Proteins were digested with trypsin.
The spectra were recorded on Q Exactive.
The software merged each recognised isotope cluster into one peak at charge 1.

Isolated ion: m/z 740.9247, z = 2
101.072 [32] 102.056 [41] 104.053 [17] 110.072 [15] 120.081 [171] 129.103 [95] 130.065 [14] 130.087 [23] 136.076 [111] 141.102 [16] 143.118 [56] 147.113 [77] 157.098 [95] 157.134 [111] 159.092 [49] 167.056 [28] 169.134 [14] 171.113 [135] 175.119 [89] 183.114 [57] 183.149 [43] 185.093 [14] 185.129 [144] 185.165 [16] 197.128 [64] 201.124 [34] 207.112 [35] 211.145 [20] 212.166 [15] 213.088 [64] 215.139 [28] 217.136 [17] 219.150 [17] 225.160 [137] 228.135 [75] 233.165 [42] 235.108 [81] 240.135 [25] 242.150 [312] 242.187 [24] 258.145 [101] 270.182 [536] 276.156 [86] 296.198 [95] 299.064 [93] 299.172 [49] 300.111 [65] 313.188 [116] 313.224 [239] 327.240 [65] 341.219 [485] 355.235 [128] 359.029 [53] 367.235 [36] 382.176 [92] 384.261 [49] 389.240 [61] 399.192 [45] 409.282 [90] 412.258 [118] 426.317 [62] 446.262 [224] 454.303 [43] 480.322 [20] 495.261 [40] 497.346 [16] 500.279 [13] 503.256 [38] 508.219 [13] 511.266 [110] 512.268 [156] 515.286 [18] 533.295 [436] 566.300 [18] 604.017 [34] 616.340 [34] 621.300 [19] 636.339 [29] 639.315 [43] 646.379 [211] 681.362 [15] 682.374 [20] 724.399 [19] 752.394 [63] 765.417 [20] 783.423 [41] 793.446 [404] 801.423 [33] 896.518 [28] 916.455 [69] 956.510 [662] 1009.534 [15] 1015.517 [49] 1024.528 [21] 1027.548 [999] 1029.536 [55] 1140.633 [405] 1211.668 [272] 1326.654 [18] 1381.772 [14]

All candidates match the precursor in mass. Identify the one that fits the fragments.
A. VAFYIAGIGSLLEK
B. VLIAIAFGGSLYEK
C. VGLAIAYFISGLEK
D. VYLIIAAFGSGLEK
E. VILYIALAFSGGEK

VGLAIAYFISGLEK (C).

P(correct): 0.99
Explained peaks:
y1	147.113
y2	276.156
y3	389.240
y4	446.262
y5	533.295
y6	646.379
y7	793.446
y8	956.510
y9	1027.548
y10	1140.633
y11	1211.668
y13	1381.772
b2	157.098
b3	270.182
b4	341.219
b5	454.303
y1-NH3	130.087
y2-H2O	258.145
y5-H2O	515.286
y9-H2O	1009.534
a2	129.103
a3	242.187
a4	313.224
int GL-CO	143.118
int LA-CO	157.134
int GL	171.113
int IS-H2O	183.114
int LA	185.129
int IS	201.124
int AY-CO	207.112
int AY	235.108
int GLA	242.150
int GLAI	355.235
int AYF	382.176
int IAYF	495.261
E immonium	102.056
F immonium	120.081
Y immonium	136.076